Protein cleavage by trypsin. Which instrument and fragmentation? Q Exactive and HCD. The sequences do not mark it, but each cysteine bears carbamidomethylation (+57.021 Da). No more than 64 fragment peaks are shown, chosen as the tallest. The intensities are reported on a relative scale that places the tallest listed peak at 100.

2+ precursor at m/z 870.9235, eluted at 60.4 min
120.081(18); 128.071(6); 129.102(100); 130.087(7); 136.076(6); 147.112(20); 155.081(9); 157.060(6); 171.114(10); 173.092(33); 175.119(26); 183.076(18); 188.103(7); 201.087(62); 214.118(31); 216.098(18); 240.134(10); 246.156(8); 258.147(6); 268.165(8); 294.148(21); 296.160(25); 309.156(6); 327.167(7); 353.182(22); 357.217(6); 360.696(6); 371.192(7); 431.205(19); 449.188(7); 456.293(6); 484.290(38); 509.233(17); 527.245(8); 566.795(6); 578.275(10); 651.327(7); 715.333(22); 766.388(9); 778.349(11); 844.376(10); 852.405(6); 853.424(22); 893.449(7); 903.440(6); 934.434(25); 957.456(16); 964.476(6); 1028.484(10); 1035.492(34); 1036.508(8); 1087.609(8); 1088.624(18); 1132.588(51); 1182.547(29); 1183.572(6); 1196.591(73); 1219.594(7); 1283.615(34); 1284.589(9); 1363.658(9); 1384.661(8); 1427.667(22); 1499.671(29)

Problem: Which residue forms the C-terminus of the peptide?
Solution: Residue: lysine (K).

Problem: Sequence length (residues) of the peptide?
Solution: 16 residues in total.

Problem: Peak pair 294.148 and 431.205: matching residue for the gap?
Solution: The distance between the peaks is 137.057, which fits the residue mass of histidine (H), 137.059.

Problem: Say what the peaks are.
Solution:
129.102 y1-H2O+
1196.591 y10+
201.087 b2+
1132.588 y10-CH4SO+
1283.615 y11+
173.092 a2+
296.160 b3-H2O+
715.333 y5+
1427.667 y13+
353.182 b4-H2O+
294.148 y2+
147.112 y1+
431.205 y3+
183.076 b2-H2O+
120.081 imm F
957.456 y7+
1028.484 y8+
240.134 internal-PAA
578.275 y4+
844.376 y6+
171.114 internal-LG
527.245 b6-H2O+
130.087 y1-NH3+
371.192 b4+
327.167 internal-SPAA

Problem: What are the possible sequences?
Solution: EALGSSPAALEHFHM(+15.99)K
Estimated probability: 99%
Lower-ranked matches: nothing close

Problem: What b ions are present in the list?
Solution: b2 and b4.

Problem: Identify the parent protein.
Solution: Endoplasmic reticulum transmembrane protein (A0A674G9W1), residues 79 to 94; number of other genes with the same peptide: 1.

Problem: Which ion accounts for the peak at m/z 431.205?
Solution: The ion y3+ accounts for m/z 431.205: the last 3 residues (HMK), charge 1+.